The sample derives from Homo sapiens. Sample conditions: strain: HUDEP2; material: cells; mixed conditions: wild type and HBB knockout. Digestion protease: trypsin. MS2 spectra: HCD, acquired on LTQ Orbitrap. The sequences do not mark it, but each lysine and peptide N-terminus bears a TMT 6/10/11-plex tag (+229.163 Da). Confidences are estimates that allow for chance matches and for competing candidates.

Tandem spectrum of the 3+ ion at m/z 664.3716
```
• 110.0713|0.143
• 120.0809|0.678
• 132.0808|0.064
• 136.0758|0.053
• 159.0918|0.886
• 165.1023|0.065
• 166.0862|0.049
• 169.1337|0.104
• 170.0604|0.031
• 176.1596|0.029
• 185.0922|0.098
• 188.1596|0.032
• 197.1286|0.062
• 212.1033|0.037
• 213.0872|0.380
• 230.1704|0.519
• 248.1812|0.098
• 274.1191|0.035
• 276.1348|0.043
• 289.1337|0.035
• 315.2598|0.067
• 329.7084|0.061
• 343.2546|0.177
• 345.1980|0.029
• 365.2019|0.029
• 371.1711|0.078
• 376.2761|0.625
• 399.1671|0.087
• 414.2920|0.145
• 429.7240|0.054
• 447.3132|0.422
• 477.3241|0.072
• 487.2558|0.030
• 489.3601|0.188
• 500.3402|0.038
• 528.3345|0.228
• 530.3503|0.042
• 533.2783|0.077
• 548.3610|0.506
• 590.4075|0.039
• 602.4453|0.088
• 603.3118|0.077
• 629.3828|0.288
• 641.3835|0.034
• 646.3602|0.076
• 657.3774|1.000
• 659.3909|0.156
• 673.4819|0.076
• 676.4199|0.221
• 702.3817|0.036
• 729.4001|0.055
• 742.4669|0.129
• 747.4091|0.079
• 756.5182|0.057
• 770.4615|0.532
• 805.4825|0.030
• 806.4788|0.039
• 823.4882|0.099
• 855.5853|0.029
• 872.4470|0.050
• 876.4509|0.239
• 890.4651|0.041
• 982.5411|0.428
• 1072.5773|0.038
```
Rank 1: LANELPDWFQTAK
ID confidence: very strong
Backbone bonds with an ion: 11 of 12
From protein: Tight junction protein 2 (TJP2, Q9UDY2)
Residues: 747-759
Organism: Homo sapiens
Neutral mass: 1990.093 Da
Residues whose order the peaks leave open: P6-D7
Ion assignments: 657.38: b4 | 159.09: imm W | 120.08: imm F | 376.28: y1 | 770.46: b5 | 230.17: tag ion | 548.36: y3 | 982.54: b7 | 447.31: y2 | 213.09: int PD | 629.38: a4 | 528.33: b3 | 676.42: y4 | 343.25: b1 | 659.39: y4-NH3 | 414.29: b2 | 742.47: a5 | 823.49: y5 | 185.09: int PD-CO | 399.17: int PDW | 315.26: a1 | 329.71: y4-H2O^2 | 276.13: int FQ | 530.35: y3-H2O | 500.34: a3 | 805.48: y5-H2O